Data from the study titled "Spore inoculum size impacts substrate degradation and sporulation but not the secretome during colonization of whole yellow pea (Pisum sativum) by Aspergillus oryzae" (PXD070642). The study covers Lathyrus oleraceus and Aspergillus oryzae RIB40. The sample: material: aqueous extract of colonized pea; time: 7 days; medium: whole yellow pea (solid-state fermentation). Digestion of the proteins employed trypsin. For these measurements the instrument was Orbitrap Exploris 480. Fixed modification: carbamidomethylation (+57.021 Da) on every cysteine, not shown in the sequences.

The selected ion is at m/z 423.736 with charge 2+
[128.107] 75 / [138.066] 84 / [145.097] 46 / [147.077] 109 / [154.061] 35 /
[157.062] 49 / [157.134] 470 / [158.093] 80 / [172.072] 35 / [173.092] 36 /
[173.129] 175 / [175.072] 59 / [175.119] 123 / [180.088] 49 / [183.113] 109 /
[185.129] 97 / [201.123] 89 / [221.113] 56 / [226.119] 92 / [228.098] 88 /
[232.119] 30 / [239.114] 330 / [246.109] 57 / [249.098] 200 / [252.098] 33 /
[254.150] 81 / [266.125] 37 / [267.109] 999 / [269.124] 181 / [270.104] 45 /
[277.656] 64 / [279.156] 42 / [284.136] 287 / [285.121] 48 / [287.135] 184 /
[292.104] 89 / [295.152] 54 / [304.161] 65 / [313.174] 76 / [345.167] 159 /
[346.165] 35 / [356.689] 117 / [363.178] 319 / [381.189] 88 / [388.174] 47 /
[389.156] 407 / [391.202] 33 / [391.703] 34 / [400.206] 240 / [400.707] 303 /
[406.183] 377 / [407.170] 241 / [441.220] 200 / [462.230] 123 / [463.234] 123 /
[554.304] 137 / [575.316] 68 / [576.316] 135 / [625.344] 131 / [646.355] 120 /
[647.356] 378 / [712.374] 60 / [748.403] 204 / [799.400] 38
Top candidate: VTALGTER, high, 90%
Mods: none
Explained intensity: 14%
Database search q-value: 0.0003
Order not shown by the fragments: V1-T2, G5-T6
Identified fragments: y1-NH3 (158.093); a2 (173.129); y1 (175.119); b2-H2O (183.113); b2 (201.123); b3-H2O (254.150); y5-H2O++ (279.156); y2-NH3 (287.135); y2 (304.161); y4 (462.230); y5 (575.316); y6 (646.355)